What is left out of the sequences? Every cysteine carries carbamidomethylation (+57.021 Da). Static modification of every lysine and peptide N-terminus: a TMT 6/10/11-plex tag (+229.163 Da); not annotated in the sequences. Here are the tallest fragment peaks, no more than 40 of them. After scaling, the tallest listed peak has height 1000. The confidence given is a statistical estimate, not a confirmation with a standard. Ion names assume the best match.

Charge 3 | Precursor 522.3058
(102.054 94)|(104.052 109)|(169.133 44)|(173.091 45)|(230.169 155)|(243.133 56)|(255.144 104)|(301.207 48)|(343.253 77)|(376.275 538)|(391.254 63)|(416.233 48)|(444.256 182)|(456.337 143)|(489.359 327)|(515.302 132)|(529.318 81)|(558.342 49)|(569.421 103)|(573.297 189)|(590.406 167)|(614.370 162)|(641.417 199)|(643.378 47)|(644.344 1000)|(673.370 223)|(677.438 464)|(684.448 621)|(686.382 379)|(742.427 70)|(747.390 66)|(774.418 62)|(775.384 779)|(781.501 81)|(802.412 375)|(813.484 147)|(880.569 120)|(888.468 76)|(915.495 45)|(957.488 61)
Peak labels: b4 = 644.344 | b5 = 775.384 | y1 = 376.275 | y4 = 677.438 | y2 = 489.359 | y3 = 590.406 | whole tag = 230.169 | immonium M = 104.052 | b3 = 529.318 | b6 = 888.468 | a5 = 747.390 | b7-H2O = 957.488 | b1 = 301.207
Best match: ALDDMISTLK (prob. 99%)
Modifications: only the fixed ones | Theoretical neutral mass: 1563.8948 Da | Precursor mass error: +0.5 ppm | Explained intensity: 50% | Backbone bonds with an ion: 8 of 9 | Precursor neutral mass: 1563.896 Da

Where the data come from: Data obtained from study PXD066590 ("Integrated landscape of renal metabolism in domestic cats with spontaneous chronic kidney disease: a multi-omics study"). The biological material was derived from Felis catus. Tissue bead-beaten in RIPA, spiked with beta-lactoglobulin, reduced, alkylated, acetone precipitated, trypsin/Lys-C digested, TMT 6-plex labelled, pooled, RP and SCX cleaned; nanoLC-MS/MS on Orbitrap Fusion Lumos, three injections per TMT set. Conditions of this sample: material: kidney cortex. Proteolysis was carried out with trypsin. The mass spectrometer was Orbitrap Fusion Lumos.